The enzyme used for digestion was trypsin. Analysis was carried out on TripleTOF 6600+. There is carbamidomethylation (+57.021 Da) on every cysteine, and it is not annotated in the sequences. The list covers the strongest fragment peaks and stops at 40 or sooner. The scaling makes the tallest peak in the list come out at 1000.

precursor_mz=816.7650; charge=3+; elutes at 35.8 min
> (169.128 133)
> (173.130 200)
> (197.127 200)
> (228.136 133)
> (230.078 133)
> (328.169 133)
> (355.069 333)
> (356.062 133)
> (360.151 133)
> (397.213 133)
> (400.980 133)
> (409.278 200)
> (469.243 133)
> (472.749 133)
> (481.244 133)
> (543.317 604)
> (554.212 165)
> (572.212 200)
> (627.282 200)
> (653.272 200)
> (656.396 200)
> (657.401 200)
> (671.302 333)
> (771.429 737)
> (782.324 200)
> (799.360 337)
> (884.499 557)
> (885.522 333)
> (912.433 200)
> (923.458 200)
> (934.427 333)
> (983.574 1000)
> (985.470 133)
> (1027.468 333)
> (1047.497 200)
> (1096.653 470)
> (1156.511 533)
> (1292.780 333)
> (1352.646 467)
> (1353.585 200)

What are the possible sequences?
EAGANEVQIDEPVLVLDLPEAVK (99%)

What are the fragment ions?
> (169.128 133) ?
> (173.130 200) ?
> (197.127 200) internal PV
> (228.136 133) internal VQ
> (230.078 133) ?
> (328.169 133) ?
> (355.069 333) ?
> (356.062 133) ?
> (360.151 133) ?
> (397.213 133) ?
> (400.980 133) ?
> (409.278 200) internal PVLV
> (469.243 133) ?
> (472.749 133) ?
> (481.244 133) ?
> (543.317 604) y5
> (554.212 165) b6-H2O
> (572.212 200) ?
> (627.282 200) ?
> (653.272 200) ?
> (656.396 200) y6
> (657.401 200) ?
> (671.302 333) b7
> (771.429 737) y7
> (782.324 200) b8-NH3
> (799.360 337) b8
> (884.499 557) y8
> (885.522 333) ?
> (912.433 200) b9
> (923.458 200) ?
> (934.427 333) ?
> (983.574 1000) y9
> (985.470 133) ?
> (1027.468 333) b10
> (1047.497 200) ?
> (1096.653 470) y10
> (1156.511 533) b11
> (1292.780 333) y12
> (1352.646 467) b13
> (1353.585 200) ?

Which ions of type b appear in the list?
b7, b8, b9, b10, b11 and b13.

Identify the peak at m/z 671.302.
The ion b7 gives the peak at m/z 671.302; it corresponds to the first 7 residues (EAGANEV), charge 1+.